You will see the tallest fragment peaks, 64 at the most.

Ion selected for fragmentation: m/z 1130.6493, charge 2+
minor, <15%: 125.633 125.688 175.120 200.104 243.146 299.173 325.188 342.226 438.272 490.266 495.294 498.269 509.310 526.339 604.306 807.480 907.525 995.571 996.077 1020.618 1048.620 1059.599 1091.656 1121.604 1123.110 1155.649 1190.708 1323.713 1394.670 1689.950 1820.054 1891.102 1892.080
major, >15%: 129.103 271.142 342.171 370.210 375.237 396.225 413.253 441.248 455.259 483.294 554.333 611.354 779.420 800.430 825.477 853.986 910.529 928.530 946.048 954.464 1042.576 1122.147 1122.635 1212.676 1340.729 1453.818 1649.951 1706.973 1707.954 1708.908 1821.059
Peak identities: 175.120 [y1], 375.237 [y3], 490.266 [y4], 604.306 [y5], 800.430 [y7], 928.530 [y8], 1042.576 [y9], 1155.649 [y10], 1212.676 [y11], 1340.729 [y12], 1453.818 [y13], 1649.951 [y15], 825.477 [y15^2+], 1706.973 [y16], 853.986 [y16^2+], 1820.054 [y17], 910.529 [y17^2+], 1891.102 [y18], 946.048 [y18^2+], 995.571 [y19^2+], 200.104 [b3], 271.142 [b4], 370.210 [b5], 441.248 [b6], 554.333 [b7], 611.354 [b8], 807.480 [b10], 1048.620 [b12], 1323.713 [y12-NH3], 1689.950 [y16-NH3], 243.146 [a4], 413.253 [a6], 526.339 [a7], 1122.147 [prec-NH3^2+], 299.173 [internal LQG], 438.272 [internal PVLQ], 495.294 [internal PVLQG], 996.077 [y19^2+ iso1], 1821.059 [y17 iso1]
Leading candidate: AAGAVAIGPVLQGLNKPVNDLSR, confident
PTMs: none; Mass error: +6.2 ppm; Cleavages seen: 17 of 22; Protein: Phosphate acetyltransferase (pta, Q726S7); Position in protein: 657-679; Taxon: Nitratidesulfovibrio vulgaris; Neutral mass: 2259.284 Da

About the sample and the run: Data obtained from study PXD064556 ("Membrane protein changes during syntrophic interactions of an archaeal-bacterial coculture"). Species listed for the study: Nitratidesulfovibrio vulgaris str. Hildenborough and Methanococcus maripaludis S2. The sample: material: whole cells; medium: CCMA medium, anaerobic, 37 °C; time: stationary phase. The digest was prepared with trypsin. Instrument = Orbitrap Exploris 480; fragmentation = HCD.